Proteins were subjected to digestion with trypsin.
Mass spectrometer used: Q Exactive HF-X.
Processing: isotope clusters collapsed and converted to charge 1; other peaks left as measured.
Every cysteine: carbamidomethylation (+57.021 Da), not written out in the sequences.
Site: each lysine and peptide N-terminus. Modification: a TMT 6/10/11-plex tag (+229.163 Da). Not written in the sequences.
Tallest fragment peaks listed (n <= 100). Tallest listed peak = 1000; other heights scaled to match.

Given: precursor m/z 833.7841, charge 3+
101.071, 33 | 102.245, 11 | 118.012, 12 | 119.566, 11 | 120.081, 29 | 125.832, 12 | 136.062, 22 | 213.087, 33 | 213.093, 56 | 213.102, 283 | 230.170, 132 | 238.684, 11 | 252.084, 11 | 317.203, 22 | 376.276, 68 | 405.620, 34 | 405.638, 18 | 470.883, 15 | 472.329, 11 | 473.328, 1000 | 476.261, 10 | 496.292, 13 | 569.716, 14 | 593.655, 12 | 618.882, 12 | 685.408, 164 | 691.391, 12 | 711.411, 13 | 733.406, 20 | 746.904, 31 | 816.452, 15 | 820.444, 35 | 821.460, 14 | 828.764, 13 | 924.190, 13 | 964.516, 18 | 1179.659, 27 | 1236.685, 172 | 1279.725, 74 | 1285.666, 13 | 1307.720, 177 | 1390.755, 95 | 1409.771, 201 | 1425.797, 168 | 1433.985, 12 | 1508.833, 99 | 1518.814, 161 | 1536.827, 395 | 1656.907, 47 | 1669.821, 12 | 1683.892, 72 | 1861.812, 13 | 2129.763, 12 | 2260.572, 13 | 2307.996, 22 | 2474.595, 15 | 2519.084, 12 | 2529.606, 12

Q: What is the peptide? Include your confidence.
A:
  TKSESTSGATQFMPDPK: 0.99

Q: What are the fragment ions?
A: 473.328 (y2), 1536.827 (b11), 1307.720 (b9), 1236.685 (b8), 685.408 (y4), 1518.814 (b11-H2O), 230.170 (cleaved tag), 1508.833 (a11), 1390.755 (b10-H2O), 1279.725 (a9), 1683.892 (b12), 376.276 (y1), 213.087 (int(PD)), 101.071 (immonium Q), 120.081 (immonium F), 1179.659 (b7), 816.452 (y5), 496.292 (b5²⁺)

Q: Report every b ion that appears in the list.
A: b5, b7, b8, b9, b11 and b12.